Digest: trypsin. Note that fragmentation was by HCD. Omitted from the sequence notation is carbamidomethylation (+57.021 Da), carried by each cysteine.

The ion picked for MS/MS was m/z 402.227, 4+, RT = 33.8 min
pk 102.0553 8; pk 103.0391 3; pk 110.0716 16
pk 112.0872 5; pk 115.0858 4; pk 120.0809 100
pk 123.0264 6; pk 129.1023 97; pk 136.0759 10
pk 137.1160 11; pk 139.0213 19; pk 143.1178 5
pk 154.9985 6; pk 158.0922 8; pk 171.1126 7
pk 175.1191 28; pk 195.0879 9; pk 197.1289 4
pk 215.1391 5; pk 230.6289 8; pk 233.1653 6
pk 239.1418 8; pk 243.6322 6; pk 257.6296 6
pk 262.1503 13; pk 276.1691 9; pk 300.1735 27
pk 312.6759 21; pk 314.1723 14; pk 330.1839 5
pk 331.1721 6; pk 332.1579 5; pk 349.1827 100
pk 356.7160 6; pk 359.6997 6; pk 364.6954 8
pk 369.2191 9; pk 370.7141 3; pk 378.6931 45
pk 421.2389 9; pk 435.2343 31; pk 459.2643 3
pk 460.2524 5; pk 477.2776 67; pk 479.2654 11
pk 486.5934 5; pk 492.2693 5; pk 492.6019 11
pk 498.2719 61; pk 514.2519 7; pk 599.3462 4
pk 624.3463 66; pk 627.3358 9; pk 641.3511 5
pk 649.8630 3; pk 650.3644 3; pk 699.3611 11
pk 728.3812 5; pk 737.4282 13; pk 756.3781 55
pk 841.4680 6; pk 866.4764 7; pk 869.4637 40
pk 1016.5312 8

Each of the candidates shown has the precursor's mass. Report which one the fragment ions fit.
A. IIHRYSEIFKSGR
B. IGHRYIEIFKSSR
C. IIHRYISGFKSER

Answer: B, IGHRYIEIFKSSR. The counts of b and y ions that match are 2 for A, 19 for B and 2 for C.

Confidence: almost certain, 99%
Explained peaks: {"175.1191": "y1+ +R", "262.1503": "y2+ +S", "349.1827": "y3+ +S", "477.2776": "y4+ +K", "239.1418": "y4++", "624.3463": "y5+ +F", "312.6759": "y5++", "737.4282": "y6+ +I", "369.2191": "y6++", "866.4764": "y7+ +E", "649.8630": "y10++ +RYI", "479.2654": "y11+++ +H", "359.6997": "y11++++", "498.2719": "y12+++ +G", "171.1126": "b2+ +IG", "627.3358": "b5+ +HRY", "314.1723": "b5++", "370.7141": "b6++ +I", "869.4637": "b7+ +E", "435.2343": "b7++", "158.0922": "y1-NH3+", "331.1721": "y3-H2O+", "332.1579": "y3-NH3+", "459.2643": "y4-H2O+", "460.2524": "y4-NH3+", "230.6289": "y4-NH3++", "641.3511": "y10-NH3++", "143.1178": "a2+", "841.4680": "a7+", "195.0879": "internal GH", "276.1691": "internal FK", "514.2519": "internal GHRY", "102.0553": "imm(E)", "110.0716": "imm(H)", "112.0872": "imm(R-NH3)", "120.0809": "imm(F)", "136.0759": "imm(Y)", "650.3644": "y10++ M+1"}